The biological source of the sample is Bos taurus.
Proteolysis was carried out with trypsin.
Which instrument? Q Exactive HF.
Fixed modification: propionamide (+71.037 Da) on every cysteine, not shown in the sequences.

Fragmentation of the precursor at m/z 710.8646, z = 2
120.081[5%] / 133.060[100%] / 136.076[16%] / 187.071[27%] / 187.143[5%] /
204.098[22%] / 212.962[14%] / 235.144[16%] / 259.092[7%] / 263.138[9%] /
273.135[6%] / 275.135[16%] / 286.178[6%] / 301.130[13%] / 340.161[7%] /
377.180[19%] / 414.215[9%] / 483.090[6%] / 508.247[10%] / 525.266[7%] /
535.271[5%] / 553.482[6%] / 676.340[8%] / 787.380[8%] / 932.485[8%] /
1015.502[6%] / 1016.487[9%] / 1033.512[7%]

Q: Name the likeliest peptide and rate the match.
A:
1. YVNWIQQTIAAN (firm)

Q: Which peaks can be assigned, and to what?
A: 133.060 y1; 187.071 y2-NH3; 204.098 y2; 377.180 b3; 275.135 y3; 136.076 imm(Y); 235.144 a2; 301.130 internal NW; 263.138 b2; 1016.487 b8-NH3; 414.215 internal NWI; 787.380 b6-NH3; 676.340 b5; 1033.512 b8; 1015.502 b8-H2O; 286.178 internal TIA; 273.135 internal NW-CO